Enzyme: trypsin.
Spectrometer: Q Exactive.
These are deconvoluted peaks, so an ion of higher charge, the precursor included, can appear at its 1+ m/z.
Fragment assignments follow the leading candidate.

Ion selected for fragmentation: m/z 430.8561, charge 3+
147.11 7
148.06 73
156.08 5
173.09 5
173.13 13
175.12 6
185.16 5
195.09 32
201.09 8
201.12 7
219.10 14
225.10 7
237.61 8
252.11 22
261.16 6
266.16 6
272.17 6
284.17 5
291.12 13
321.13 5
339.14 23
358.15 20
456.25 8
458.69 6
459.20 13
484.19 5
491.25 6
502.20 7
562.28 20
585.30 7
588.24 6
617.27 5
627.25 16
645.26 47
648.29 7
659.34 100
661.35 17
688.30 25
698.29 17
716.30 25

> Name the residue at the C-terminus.
Residue: lysine (K).

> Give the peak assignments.
y1 = 147.11, y2 = 284.17, y4 = 456.25, y5 = 585.30, y6 = 688.30, b2 = 252.11, b3 = 339.14, b4 = 502.20, y2-H2O = 266.16, b3-H2O = 321.13, b4-H2O = 484.19

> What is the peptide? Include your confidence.
1) HNSYTCEATHK - 99%